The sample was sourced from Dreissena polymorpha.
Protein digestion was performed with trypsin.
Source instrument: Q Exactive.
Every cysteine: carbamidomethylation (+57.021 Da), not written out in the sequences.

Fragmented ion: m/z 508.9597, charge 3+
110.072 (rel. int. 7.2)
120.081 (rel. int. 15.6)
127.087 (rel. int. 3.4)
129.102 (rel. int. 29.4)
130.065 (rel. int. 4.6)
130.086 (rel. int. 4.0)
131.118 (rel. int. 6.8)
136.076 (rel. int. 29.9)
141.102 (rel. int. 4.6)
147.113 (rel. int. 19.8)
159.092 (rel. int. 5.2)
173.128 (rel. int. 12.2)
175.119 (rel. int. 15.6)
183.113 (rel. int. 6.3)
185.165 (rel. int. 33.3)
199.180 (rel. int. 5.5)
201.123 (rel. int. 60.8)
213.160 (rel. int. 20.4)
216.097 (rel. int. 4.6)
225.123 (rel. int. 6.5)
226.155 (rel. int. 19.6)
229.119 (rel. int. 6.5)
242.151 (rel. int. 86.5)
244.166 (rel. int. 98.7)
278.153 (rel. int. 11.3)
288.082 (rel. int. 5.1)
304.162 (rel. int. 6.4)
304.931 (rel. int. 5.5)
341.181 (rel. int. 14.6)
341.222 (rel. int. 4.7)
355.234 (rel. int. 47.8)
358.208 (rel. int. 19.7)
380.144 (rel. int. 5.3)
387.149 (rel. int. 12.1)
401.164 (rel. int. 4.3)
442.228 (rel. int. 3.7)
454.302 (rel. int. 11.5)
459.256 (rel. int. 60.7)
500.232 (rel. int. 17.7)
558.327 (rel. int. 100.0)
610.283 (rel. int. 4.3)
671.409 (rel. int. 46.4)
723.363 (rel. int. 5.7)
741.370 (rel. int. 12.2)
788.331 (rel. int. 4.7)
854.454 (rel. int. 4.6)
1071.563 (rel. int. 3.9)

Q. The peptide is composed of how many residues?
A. 14 residues long.

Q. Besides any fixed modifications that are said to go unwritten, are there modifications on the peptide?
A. No, nothing to report.

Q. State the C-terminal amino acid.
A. Lysine (K).

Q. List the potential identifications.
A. IQIVGDDLLVTNPK - 99%

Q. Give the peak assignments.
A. 147.11 (y1), 244.17 (y2), 358.21 (y3), 459.26 (y4), 558.33 (y5), 671.41 (y6), 1071.56 (y10), 242.15 (b2), 355.23 (b3), 454.30 (b4), 741.37 (b7), 854.45 (b8), 129.10 (y1-H2O), 130.09 (y1-NH3), 226.16 (y2-H2O), 341.18 (y3-NH3), 442.23 (y4-NH3), 225.12 (b2-NH3), 723.36 (b7-H2O), 173.13 (VT-CO internal), 183.11 (VT-H2O internal), 185.17 (IV-CO internal), 201.12 (VT internal), 213.16 (IV internal), 216.10 (TN internal), 229.12 (DL internal), 288.08 (GDD internal), 387.15 (VGDD internal), 401.16 (GDDL internal)

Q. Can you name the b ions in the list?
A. b2, b3, b4, b7 and b8.